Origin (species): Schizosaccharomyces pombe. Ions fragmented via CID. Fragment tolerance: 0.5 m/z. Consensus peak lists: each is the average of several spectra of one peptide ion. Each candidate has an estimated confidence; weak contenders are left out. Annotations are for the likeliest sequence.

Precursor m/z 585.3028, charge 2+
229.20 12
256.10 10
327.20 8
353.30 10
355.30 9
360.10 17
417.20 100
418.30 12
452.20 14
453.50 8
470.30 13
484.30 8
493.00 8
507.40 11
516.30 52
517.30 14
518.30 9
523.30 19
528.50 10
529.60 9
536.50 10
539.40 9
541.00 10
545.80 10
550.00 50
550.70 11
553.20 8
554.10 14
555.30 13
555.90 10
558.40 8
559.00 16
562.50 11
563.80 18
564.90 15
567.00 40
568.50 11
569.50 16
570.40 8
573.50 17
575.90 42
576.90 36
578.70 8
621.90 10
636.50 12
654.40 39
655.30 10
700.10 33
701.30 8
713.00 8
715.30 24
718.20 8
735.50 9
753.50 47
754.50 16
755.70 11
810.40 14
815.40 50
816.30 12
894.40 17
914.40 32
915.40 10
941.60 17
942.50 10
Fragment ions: 360.10 (y3), 417.20 (y4), 516.30 (y5), 815.40 (y8), 914.40 (y9), 507.40 (y10^2), 256.10 (b3), 355.30 (b4), 470.30 (b5), 654.40 (b7), 753.50 (b8), 810.40 (b9), 452.20 (b5-18), 735.50 (b8-18), 327.20 (a4), 418.30 (y4 13C), 517.30 (y5 13C), 655.30 (b7 13C), 754.50 (b8 13C), 816.30 (y8 13C), 915.40 (y9 13C)
Plausible peptides: {"VGVVDLAVGGM(ox)H": "firm, 99%"}
Modifications: oxidation on M11
Elemental formula: C50H84N14O16S
Backbone bonds with an ion: 7 of 11
From protein: Protein pim1 (pim1, P28745)
Residues: 108-119
Organism: Schizosaccharomyces pombe
Stretches of unproven order: V1-G2, L6-A7, G10-H12